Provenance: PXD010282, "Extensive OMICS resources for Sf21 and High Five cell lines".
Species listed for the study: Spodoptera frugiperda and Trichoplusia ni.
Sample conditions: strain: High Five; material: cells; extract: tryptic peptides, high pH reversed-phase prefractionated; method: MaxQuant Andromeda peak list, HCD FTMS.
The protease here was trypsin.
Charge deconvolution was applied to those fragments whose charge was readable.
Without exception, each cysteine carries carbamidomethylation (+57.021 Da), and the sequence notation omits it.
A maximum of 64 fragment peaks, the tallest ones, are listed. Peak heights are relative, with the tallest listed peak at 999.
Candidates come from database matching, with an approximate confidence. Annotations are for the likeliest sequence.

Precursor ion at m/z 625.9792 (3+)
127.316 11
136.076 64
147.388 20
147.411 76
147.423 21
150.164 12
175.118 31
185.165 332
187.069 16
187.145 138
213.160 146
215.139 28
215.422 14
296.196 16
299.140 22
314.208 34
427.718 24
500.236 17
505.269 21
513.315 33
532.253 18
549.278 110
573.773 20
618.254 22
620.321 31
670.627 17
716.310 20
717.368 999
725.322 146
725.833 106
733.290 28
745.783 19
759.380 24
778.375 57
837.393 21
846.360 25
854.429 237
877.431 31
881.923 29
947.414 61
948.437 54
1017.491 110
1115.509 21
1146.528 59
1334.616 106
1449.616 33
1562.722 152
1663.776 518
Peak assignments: 175.118 y1 +R; 549.278 y4 +PNY; 620.321 y5 +A; 717.368 y6 +P; 854.429 y7 +H; 427.718 y7++; 1017.491 y8 +Y; 1146.528 y9 +E; 573.773 y9++; 1334.616 y11 +ST; 725.322 y12++ +D; 1562.722 y13 +L; 1663.776 y14 +T; 881.923 y15++ +V; 213.160 b2 +IV; 314.208 b3 +T; 532.253 y4-NH3; 837.393 y7-NH3; 716.310 y12-H2O++; 296.196 b3-H2O; 185.165 a2; 187.145 internal-TL-CO; 215.139 internal-TL; 136.076 Y immonium
Sequences that fit:
  IVTLDSTEYHPAPNYR, 99%
Mods: none
Formula: C84H126N22O27
Calculated mass: 1874.9163 Da
Error: -0.3 ppm
Intensity explained: 82%
Bond coverage: 12 of 15
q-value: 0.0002